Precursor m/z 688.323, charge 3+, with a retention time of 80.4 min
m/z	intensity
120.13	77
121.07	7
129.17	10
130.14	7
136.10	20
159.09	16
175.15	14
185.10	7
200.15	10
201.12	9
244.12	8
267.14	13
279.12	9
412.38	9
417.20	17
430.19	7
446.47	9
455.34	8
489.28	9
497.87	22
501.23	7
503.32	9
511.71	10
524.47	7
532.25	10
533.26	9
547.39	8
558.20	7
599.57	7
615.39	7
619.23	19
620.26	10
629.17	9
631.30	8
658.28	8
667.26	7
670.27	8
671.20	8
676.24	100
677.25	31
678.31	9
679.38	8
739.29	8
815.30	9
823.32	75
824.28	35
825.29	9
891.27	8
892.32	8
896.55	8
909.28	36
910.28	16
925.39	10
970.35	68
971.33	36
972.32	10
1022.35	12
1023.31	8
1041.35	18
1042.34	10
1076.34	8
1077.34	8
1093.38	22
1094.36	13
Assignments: y1 175.15; y3 417.20; y4 532.25; y5 619.23; y6 676.24; y7 823.32; y7(2+) 412.38; y8 970.35; y9 1041.35; b2 279.12; b7 909.28; b7(2+) 455.34; b8 1022.35; b8(2+) 511.71; b9 1093.38; b9(2+) 547.39; y6-18 658.28; b7-18 891.27; b9-17 1076.34; b14-17(2+) or b14-18(2+) 815.30; imm F 120.13; imm W 159.09; y6 isotope 677.25; y7 isotope 824.28; b7 isotope 910.28; y8 isotope 971.33; b8 isotope 1023.31; y9 isotope 1042.34; b9 isotope 1094.36
Plausible peptides: {"YDWKDSNLAFFGSDLER": "very strong, 99%"}
PTMs: none
Calculated mass: 2061.9432 Da
Cleavages seen: 10 of 16
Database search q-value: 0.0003
Protein: Gelsolin-like domain-containing protein (A0A913WVK9)
Observed mass: 2061.947 Da
Stretches of unproven order: Y1-D2, W3-N7, L15-E16

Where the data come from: Organism of origin: Exaiptasia diaphana. Sample details: material: host tissue fraction (symbionts removed). Digestion of the proteins employed trypsin. The mass spectrometer used was Orbitrap Fusion Lumos, with HCD as the fragmentation method. Fragment tolerance: 0.5 m/z.